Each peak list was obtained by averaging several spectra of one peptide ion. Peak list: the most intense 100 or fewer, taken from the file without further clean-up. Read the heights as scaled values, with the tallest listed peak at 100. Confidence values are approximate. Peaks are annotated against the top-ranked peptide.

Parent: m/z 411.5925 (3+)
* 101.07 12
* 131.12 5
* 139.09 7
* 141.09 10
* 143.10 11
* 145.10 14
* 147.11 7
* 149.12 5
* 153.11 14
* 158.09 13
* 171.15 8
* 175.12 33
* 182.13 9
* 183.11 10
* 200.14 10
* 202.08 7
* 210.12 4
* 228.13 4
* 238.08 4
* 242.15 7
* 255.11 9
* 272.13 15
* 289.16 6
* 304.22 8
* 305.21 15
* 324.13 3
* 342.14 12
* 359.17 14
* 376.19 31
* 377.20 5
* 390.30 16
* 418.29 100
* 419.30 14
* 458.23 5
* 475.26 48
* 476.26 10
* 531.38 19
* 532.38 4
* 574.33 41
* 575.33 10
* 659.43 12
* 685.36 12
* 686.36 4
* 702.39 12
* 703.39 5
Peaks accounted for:
y(1) +R 175.12
y(2) +N 289.16
y(3) +S 376.19
y(4) +V 475.26
y(5) +V 574.33
y(6) +Q 702.39
b(1) +[iTRAQ8plex]-I 418.29
b(2) +I 531.38
b(3) +Q 659.43
y(1)-NH3 158.09
y(2)-NH3 272.13
y(3)-NH3 359.17
y(4)-NH3 458.23
y(6)-NH3 685.36
a(1) 390.30
internal-QV-CO 200.14
internal-SN 202.08
internal-QV 228.13
internal-IQ 242.15
immonium Q 101.07
whole tag 305.21
y(3) M+1 377.20
b(1) M+1 419.30
y(4) M+1 476.26
b(2) M+1 532.38
y(5) M+1 575.33
y(6)-NH3 M+1 686.36
y(6) M+1 703.39
Shortlist:
#1 [iTRAQ8plex]-IIQVVSNR (0.99)
Chemical formula: C47[13C]7H97N16[15N]O15
Theoretical neutral mass: 1231.7555 Da
Bonds covered: 7 of 7
Protein: Glyceraldehyde-3-phosphate dehydrogenase GAPA1, chloroplastic (GAPA1, P25856)
Residues: 133-140
Taxon: Arabidopsis thaliana
Stretches of unproven order: none

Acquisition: Species: Arabidopsis thaliana. Fragment ions were generated by HCD.